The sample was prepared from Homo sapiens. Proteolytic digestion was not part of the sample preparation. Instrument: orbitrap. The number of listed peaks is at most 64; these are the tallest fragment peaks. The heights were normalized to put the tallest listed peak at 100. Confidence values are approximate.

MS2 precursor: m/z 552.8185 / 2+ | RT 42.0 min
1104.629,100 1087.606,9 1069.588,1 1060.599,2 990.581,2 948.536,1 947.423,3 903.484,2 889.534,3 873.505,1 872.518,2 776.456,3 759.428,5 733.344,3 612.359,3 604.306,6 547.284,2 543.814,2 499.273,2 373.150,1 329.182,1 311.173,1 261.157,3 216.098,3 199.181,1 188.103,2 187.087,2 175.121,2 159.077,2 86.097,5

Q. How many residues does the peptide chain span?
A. Residues: 9.

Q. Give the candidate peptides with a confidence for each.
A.
  NTLFIQRGR	almost certain

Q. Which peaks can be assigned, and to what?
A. 86.097 -> Imm-L/I, 175.121 -> y1, 188.103 -> a2, 216.098 -> b2, 311.173 -> b3-H2O, 329.182 -> b3, 499.273 -> y4-NH3, 543.814 -> p-H2O++, 612.359 -> y5-NH3, 759.428 -> y6-NH3, 776.456 -> y6, 872.518 -> y7-NH3, 873.505 -> b7, 889.534 -> y7, 990.581 -> y8, 1104.629 -> p